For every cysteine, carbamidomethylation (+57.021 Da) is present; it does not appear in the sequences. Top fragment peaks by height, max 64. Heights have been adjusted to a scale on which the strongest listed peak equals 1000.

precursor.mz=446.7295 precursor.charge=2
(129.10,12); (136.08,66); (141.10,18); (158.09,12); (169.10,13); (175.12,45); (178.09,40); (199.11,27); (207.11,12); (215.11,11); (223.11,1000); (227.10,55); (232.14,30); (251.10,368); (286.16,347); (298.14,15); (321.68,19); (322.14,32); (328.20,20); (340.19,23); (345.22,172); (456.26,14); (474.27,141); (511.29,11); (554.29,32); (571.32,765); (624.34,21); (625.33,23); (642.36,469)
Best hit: SYAPELGR
ID confidence: 99%
PTMs: none
Molecular formula: C39H61N11O13
Calculated monoisotopic mass: 891.4450 Da
Precursor error: -0.7 ppm
Matched intensity: 98%
Precursor neutral mass: 891.444 Da
Order not fixed by the main ion series: S1-Y2
Fragment matches:
ion	m/z
y1	175.12
y2	232.14
y3	345.22
y4	474.27
y5	571.32
y5^2+	286.16
y6	642.36
y6^2+	321.68
b2	251.10
b3	322.14
y1-17	158.09
y2-17	215.11
y3-17	328.20
y4-18	456.26
y5-17	554.29
y6-18	624.34
y6-17	625.33
a2	223.11
AP-28 internal	141.10
AP internal	169.10
PE-28 internal	199.11
PE internal	227.10
APE internal	298.14
PEL internal	340.19
immonium Y	136.08

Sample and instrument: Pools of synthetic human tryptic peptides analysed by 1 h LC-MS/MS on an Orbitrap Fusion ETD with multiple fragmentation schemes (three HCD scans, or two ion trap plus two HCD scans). Recorded for this sample: run type: standard. Fragmentation = HCD. No biological sample was used; the peptides were synthesised.